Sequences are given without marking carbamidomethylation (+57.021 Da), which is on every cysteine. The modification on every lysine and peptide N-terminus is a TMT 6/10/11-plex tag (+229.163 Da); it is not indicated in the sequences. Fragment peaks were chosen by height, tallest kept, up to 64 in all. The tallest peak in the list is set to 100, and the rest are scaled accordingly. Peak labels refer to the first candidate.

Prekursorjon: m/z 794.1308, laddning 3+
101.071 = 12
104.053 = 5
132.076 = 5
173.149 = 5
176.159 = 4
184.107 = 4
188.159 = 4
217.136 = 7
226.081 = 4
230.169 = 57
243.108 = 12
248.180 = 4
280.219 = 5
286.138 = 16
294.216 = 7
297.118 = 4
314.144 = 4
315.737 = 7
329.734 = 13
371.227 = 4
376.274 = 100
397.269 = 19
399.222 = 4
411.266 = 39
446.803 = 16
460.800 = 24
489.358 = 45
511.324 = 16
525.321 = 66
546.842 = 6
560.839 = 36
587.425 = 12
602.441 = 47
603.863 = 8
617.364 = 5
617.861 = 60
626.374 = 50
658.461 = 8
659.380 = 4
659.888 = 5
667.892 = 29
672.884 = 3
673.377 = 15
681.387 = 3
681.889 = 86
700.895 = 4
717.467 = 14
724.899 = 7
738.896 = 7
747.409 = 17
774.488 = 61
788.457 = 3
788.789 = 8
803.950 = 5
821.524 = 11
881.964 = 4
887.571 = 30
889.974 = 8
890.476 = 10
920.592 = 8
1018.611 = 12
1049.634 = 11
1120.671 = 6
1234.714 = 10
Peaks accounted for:
101.07,Imm-Q
104.05,Imm-M
230.17,cleaved tag
243.11,int NQ
286.14,int LGD
294.22,b1++
314.14,int ANQ
329.73,b2++
376.27,y1+
399.22,int LGDL
411.27,b3++
460.80,b4++
489.36,y2+
525.32,b5++
560.84,b6++
587.43,b1+
602.44,y3+
617.86,b7++
658.46,b2+
672.88,b8-H2O++
673.38,b8-NH3++
681.89,b8++
717.47,y4+
738.90,b9-NH3++
747.41,b9++
774.49,y5+
788.46,parent-NH3+++
788.79,parent-NH3+++ M+1
803.95,b10++
821.52,b3+
887.57,y6+
889.97,b12++
890.48,b12++ M+1
920.59,b4+
1018.61,y7+
1049.63,b5+
1120.67,b6+
1234.71,b7+
Best match: KAYVEANQMLGDLIK
Assignment confidence: 99%
Next best: none
Chemical formula: C99[13C]12H185N22[15N]3O29S
Share of listed intensity explained: 79%
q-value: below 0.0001
Neutral mass: 2379.371 Da

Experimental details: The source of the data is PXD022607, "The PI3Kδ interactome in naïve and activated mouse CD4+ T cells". Source organism: Mus musculus. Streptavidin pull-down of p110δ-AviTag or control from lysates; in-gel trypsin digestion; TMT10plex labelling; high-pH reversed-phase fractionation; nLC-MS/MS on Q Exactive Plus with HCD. Enzyme: trypsin. Instrument: Q Exactive Plus; fragmentation: HCD.